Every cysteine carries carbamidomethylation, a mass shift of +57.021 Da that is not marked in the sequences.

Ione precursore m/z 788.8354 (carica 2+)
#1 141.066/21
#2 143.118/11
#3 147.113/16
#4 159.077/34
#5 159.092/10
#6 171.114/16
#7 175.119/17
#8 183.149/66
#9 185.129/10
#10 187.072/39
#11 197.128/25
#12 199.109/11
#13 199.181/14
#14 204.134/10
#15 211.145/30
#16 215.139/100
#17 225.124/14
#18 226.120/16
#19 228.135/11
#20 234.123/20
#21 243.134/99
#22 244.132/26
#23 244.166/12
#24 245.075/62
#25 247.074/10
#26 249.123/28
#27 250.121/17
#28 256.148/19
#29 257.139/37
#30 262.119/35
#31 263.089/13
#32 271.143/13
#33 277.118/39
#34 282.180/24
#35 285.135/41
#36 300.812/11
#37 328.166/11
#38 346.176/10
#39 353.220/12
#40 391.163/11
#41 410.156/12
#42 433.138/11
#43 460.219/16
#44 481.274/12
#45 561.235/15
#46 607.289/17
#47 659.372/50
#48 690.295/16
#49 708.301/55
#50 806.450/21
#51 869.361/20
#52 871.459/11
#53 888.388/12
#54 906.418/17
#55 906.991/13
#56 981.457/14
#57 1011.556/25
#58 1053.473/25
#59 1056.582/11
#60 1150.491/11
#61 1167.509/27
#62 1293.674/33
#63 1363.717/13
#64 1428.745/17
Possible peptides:
* GEMDKFPTFNFED	99%
Precursor mass error: +0.7 ppm
Intensity explained: 28%
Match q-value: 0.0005
Taxon: Rattus norvegicus
Precursor neutral mass: 1575.656 Da
Assignments: 245.075 [y2-18], 708.301 [b6], 187.072 [b2], 159.077 [a2], 1167.509 [b10], 1053.473 [b9], 869.361 [y7], 607.289 [internal-PTFNF], 690.295 [b6-18], 460.219 [internal-PTFN], 561.235 [b5], 263.089 [y2], 888.388 [b8-18], 410.156 [y3], 433.138 [b4], 1150.491 [b10-17], 328.166 [internal-FPT-18], 391.163 [internal-NFE], 346.176 [internal-FPT]

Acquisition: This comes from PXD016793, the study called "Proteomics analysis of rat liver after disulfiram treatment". Taxonomy: Rattus norvegicus. Sample conditions: strain: Sprague-Dawley; material: liver; treatment: disulfiram; dose: 100 mg/kg body weight; medium: standard diet; time: 12 weeks. The proteins had been digested by trypsin. Fragmentation by HCD; spectra measured on Q Exactive.